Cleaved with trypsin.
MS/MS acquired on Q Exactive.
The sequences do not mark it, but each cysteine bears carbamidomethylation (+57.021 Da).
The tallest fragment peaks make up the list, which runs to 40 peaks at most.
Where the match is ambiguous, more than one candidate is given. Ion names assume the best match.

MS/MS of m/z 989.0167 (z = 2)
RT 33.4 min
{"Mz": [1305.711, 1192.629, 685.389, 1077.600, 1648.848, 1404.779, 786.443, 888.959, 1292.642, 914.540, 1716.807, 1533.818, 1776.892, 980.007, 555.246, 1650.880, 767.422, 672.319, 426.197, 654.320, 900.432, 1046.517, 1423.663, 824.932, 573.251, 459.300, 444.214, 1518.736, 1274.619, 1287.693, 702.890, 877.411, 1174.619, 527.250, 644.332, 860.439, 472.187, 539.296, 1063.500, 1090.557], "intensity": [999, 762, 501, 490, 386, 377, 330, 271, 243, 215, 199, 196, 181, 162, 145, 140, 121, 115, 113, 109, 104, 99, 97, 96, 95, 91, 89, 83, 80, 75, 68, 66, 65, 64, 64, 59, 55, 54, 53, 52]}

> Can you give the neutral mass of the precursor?
Subtract 1.00728 from the m/z and multiply the result by 2: 1976.019 Da.

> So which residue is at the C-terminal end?
It is lysine (K).

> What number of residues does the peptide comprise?
Residue count: 19.

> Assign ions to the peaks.
ion	m/z
y5	459.30
y7	685.39
y8	786.44
y9	914.54
y10	1077.60
y10^2	539.30
y11	1192.63
y12	1305.71
y13	1404.78
y13^2	702.89
y14	1533.82
y14^2	767.42
y15	1648.85
y15^2	824.93
y16^2	860.44
y17	1776.89
y17^2	888.96
b5	444.21
b6	573.25
b7	672.32
b9	900.43
b10	1063.50
b12	1292.64
b14	1518.74
y11-H2O	1174.62
y12-H2O	1287.69
b5-H2O	426.20
b6-H2O	555.25
b7-H2O	654.32
b12-H2O	1274.62
a7	644.33
p-H2O^2	980.01

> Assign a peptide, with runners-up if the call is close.
SLGADEVLDYKTPEGAALK
How sure: 99%

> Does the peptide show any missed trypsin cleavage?
The missed-cleavage count is 1, with no cut after K11.